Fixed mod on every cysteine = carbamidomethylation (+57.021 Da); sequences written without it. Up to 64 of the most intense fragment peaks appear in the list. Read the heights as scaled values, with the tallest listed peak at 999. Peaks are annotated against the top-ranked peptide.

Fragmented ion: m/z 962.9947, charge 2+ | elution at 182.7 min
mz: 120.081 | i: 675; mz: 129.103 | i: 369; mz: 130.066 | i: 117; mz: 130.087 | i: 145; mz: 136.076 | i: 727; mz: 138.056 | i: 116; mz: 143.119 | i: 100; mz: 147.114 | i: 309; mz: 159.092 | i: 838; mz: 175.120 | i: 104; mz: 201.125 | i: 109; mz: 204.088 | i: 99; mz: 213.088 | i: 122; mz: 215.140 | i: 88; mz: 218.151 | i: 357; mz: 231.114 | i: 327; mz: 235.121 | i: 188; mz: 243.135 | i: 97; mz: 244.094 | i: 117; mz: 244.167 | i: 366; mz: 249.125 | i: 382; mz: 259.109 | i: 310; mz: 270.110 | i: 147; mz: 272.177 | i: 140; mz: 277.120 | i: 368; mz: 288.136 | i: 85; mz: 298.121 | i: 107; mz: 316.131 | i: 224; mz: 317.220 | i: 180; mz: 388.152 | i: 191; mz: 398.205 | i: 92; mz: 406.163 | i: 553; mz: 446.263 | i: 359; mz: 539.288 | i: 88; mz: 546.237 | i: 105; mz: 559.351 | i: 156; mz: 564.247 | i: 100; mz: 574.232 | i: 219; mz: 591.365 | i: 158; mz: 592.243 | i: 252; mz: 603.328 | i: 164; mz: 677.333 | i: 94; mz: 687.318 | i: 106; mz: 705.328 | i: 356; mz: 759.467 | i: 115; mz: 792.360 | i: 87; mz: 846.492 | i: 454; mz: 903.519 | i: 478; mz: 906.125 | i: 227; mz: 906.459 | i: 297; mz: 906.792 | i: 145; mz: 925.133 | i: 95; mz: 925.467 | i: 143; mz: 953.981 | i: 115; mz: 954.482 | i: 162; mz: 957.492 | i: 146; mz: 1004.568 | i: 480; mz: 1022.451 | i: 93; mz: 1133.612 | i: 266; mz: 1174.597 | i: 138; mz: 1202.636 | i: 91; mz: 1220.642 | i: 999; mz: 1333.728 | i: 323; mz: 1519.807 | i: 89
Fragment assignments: y1 +K = 147.11, y2 +A = 218.15, y3 +V = 317.22, y4 +E = 446.26, y5 +I = 559.35, y7 +SL = 759.47, y8 +S = 846.49, y9 +G = 903.52, y10 +T = 1004.57, y11 +E = 1133.61, y12 +S = 1220.64, y13 +L = 1333.73, y14 +W = 1519.81, b2 +EF = 277.12, b3 +E = 406.16, b4 +W = 592.24, b5 +L = 705.33, b6 +S = 792.36, b8 +ET = 1022.45, y1-H2O = 129.10, y1-NH3 = 130.09, y2-NH3 = 201.13, y12-H2O = 1202.64, b2-H2O = 259.11, b3-H2O = 388.15, b4-H2O = 574.23, b5-H2O = 687.32, a2 = 249.13, a4 = 564.25, a5 = 677.33, precursor-H2O^2 = 953.98, int(IE-CO) = 215.14, int(IE) = 243.14, int(EW-CO) = 288.14, int(EW-H2O) = 298.12, int(EW) = 316.13, imm F = 120.08, imm W = 159.09, precursor-H2O^2 M+1 = 954.48
Match: EFEWLSETGSSLIEVAK (confident, 99%)
Modifications: none; Theoretical neutral mass: 1923.9466 Da; Precursor mass error: +14.7 ppm; Explained intensity: 71%; Precursor neutral mass: 1923.975 Da; Residues whose order the peaks leave open: E1-F2, S11-L12

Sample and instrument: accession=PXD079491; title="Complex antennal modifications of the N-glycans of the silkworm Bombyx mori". Source organism: Bombyx mori. The sample: extract: HILIC glycopeptide enrichment, trypsin in-solution digest. The protein sample was treated with trypsin for digestion. Run on Q Exactive HF, fragmented with HCD.